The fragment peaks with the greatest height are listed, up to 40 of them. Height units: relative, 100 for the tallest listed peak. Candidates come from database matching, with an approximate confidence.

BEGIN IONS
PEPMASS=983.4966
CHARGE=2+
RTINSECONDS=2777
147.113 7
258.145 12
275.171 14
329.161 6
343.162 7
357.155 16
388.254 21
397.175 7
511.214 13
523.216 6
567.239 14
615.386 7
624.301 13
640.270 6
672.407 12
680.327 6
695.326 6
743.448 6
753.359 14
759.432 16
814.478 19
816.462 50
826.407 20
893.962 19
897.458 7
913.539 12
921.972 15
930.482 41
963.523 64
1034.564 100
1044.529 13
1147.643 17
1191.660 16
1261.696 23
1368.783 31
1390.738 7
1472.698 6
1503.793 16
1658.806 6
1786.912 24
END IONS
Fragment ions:
147.11 → y1+
275.17 → y2+
388.25 → y3+
615.39 → y6+
672.41 → y7+
759.43 → y8+
816.46 → y9+
963.52 → y10+
1034.56 → y11+
1147.64 → y12+
1261.70 → y13+
1390.74 → y14+
1503.79 → y15+
258.15 → y2-NH3+
Proposed peptide: (+42.01)-M(+15.99)WSIENIAFGSGGGLLQK
How sure: 90%
Mods: acetylation on the N-terminus and oxidation on M1
Calculated mass: 1964.9666 Da
Precursor error: +6.1 ppm
Intensity explained: 51%
Protein match: Nicotinamide phosphoribosyltransferase (NAMPT, P43490)
Protein's organism: Homo sapiens
Neutral mass: 1964.979 Da
Residues whose order the peaks leave open: M1-S3, G13-L15

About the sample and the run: The sample is from Homo sapiens. Sample details: run type: fraction series; strain: MHCC97H; material: cells; health: hepatocellular carcinoma; method: Q Exactive, data-dependent LC-MS/MS; fraction: fraction 15. Ion dissociation was performed by HCD.